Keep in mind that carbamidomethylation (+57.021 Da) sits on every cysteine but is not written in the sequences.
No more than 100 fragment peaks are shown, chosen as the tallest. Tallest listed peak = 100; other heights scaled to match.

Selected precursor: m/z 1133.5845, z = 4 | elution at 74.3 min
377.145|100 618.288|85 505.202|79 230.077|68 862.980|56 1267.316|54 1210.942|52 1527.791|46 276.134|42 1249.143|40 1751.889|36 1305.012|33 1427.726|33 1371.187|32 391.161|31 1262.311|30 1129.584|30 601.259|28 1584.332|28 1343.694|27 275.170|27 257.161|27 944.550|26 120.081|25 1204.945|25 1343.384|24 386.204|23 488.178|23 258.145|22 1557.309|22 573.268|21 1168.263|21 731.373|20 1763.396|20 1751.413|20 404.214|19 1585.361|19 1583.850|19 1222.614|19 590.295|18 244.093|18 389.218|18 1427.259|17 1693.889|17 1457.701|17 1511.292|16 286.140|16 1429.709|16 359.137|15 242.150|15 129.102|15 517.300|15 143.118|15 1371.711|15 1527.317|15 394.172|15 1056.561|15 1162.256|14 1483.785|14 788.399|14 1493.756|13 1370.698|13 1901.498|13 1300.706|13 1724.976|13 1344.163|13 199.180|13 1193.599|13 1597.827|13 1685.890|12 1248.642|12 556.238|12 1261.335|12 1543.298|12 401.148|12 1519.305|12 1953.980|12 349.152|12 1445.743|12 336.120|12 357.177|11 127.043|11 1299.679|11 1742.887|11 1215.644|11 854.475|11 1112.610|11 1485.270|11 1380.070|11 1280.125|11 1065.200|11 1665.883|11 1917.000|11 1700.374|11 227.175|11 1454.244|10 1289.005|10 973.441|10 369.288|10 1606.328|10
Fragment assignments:
275.170,y2
404.214,y3
517.300,y4
944.550,y8
1724.976,y15
862.980,y15++
1112.610,y19++
1249.143,y22++
1370.698,y24++
1427.259,y25++
1483.785,y26++
1527.317,y27++
1583.850,y28++
1693.889,y30++
1129.584,y30+++
1751.413,y31++
1267.316,y34+++
1305.012,y35+++
230.077,b2
377.145,b3
505.202,b4
618.288,b5
731.373,b6
788.399,b7
129.102,y1-H2O
257.161,y2-H2O
258.145,y2-NH3
386.204,y3-H2O
854.475,y15-NH3++
1742.887,y31-NH3++
359.137,b3-H2O
488.178,b4-NH3
601.259,b5-NH3
349.152,a3
590.295,a5
199.180,int. LI-CO
227.175,int. LI
242.150,int. QL
244.093,int. QD
276.134,int. FQ
286.140,int. GEV
336.120,int. DGY
357.177,int. IQD
389.218,int. FQL
391.161,int. DFQ
120.081,immonium F
Best match: NDFQLIGIQDGYLSLLQDSGEVREDLRLPEGDLGKEIEQK picked at isotope +1
Reliability: likely
Other candidates: NDFQLIGIQDGYLSLLQ(+0.98)DSGEVREDLRLPEGDLGKEIEQK, long shot
Source protein: Eukaryotic translation initiation factor 5A-1 (EIF5A, P63241)
Position in protein: 87-126
Taxon: Homo sapiens
Precursor neutral mass: 4530.309 Da (M+1 peak)

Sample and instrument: Sample species: Homo sapiens. Recorded for this sample: clinical group: histologically normal; time: fetal; material: ovary; extract: basic reversed-phase peptide fractionation; method: basic reversed-phase fractionation, LTQ Orbitrap Elite; fraction: 16. Proteolysis: trypsin. MS2 fragmentation method: HCD.